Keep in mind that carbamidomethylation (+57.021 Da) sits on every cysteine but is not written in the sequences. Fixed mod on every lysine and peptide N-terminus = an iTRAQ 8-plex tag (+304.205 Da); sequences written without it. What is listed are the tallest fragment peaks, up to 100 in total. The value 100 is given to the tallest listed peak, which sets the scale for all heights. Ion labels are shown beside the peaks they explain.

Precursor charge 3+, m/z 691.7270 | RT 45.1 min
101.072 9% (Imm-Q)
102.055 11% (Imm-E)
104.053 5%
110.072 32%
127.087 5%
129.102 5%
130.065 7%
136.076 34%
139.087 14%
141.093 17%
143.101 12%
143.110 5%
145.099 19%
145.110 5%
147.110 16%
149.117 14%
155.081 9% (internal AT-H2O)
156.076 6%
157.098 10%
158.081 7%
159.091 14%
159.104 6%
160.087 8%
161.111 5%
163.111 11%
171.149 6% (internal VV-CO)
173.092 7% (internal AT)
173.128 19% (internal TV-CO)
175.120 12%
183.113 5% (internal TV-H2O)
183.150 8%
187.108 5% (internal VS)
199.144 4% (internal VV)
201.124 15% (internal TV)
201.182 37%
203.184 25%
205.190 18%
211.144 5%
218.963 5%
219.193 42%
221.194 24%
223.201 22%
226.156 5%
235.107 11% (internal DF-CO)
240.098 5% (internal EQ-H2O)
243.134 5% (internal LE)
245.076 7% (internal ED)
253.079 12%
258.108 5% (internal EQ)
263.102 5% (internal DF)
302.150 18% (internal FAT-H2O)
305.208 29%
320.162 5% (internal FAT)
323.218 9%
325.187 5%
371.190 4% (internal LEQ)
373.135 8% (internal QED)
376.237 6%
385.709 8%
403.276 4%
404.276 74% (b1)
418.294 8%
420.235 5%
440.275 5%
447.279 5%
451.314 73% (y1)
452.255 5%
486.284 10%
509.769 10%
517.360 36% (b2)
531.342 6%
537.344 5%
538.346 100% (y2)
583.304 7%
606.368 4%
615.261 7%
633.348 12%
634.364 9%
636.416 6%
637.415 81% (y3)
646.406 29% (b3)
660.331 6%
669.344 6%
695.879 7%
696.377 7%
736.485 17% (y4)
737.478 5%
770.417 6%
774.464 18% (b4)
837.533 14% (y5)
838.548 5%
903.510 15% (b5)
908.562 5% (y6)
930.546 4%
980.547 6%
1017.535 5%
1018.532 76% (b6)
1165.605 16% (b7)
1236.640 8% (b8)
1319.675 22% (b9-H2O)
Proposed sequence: VLEQEDFATVVSK
Confidence: 99%
Runners-up: none found
Molecular formula: C79[13C]14H153N21[15N]2O29
Matched intensity: 52%
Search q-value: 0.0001
From protein: Uncharacterized protein (C7M84_016166, A0A3R7QFI6)
Position in protein: 41-53
Observed mass: 2072.159 Da
Termini: one end was not made by the enzyme

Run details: The sample was sourced from Penaeus vannamei. Sample details: material: hepatopancreas; treatment: white spot syndrome virus infection; time: 12 h post infection. enzyme=trypsin. These spectra were measured on Q Exactive HF.